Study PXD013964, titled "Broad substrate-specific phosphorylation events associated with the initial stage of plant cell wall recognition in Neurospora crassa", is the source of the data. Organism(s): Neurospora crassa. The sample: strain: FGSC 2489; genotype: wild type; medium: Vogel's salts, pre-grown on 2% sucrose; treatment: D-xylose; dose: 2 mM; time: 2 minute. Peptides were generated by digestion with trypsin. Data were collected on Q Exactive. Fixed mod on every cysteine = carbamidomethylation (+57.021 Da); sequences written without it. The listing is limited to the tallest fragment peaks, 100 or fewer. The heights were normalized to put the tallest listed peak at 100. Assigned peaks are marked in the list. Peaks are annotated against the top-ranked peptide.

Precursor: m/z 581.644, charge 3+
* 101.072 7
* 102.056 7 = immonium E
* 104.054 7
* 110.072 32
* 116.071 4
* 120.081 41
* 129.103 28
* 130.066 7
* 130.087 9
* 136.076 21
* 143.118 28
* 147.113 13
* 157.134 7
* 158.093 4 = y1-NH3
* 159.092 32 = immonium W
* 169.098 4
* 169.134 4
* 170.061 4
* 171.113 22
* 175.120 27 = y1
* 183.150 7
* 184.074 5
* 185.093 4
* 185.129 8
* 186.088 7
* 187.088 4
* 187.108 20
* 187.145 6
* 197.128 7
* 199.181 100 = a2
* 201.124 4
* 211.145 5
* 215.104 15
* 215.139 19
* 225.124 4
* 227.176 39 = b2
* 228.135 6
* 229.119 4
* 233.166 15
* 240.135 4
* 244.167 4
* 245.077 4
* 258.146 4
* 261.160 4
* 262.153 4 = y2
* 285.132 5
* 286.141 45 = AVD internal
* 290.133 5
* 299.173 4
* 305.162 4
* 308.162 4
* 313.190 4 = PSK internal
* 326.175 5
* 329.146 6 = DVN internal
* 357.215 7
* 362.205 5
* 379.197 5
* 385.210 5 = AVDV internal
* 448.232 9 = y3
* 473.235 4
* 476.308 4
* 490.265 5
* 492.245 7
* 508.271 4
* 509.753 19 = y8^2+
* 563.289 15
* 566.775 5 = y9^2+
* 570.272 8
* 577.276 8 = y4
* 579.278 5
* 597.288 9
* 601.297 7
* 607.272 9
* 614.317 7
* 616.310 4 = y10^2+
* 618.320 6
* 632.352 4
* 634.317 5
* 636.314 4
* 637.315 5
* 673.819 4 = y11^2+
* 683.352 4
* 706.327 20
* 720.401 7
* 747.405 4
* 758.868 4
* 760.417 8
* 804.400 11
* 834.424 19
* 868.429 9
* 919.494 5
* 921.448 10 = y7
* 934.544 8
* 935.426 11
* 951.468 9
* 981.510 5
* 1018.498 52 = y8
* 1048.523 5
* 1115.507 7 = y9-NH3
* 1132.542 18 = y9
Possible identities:
- IIAVDVNPSKEEWSR - high, 99%
Modified residues: none; Molecular formula: C77H123N21O25; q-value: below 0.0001; Protein: S-(hydroxymethyl)glutathione dehydrogenase (NCU06652, Q1K6M8); Position in protein: 222-236; Order not fixed by the main ion series: A3-V4, S9-E11